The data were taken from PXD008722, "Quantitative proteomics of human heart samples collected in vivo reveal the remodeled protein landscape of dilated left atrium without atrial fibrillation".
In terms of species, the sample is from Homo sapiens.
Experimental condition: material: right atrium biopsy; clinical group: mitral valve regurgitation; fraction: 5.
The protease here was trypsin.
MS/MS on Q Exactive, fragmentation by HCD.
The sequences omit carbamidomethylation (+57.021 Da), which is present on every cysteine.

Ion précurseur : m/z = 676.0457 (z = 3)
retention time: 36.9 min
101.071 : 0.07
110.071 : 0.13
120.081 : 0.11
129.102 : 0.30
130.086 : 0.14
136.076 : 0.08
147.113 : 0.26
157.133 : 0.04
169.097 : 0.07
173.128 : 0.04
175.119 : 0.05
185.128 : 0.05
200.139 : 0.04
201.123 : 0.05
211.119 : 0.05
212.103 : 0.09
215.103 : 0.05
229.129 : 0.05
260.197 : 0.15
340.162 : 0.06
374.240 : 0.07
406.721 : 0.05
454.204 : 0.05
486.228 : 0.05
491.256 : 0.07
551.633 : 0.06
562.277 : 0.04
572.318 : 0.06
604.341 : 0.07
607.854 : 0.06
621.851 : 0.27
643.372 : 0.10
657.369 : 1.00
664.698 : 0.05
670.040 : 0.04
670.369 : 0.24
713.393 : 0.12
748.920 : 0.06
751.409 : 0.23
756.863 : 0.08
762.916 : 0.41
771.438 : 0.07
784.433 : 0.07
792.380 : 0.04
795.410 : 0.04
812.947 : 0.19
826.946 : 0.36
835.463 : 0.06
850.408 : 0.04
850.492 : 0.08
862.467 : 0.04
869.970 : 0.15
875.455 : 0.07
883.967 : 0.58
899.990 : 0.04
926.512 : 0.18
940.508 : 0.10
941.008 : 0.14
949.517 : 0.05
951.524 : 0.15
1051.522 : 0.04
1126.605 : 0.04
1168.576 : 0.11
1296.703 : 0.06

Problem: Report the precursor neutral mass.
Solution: Result 2025.115 Da; calc: (m/z − 1.00728) × 3.

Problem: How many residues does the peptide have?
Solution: Residues: 18.

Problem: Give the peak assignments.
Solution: 657.369 = b12++ | 883.967 = b16++ | 762.916 = b14++ | 826.946 = b15++ | 129.102 = y1-H2O | 621.851 = b11++ | 147.113 = y1 | 670.369 = parent-NH3+++ | 260.197 = y2 | 130.086 = y1-NH3 | 941.008 = b17++ iso1 | 713.393 = y6 | 120.081 = F immonium | 940.508 = b17++ | 212.103 = internal PN | 374.240 = y3 | 784.433 = y7 | 101.071 = Q immonium | 875.455 = b16-NH3++ | 169.097 = internal AP | 340.162 = b3-NH3 | 572.318 = b10++ | 1296.703 = b12-NH3 | 406.721 = b7++ | 486.228 = b4 | 454.204 = internal PNQN | 211.119 = b2-NH3 | 899.990 = y16++ | 795.410 = b7-NH3 | 670.040 = parent-H2O+++ | 1126.605 = b10-NH3

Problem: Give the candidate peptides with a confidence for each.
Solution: AREEGIRLFAVAPNQNLK
Estimated probability: 99%
Could also be: -

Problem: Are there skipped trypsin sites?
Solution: n = 2; after R2 and R7.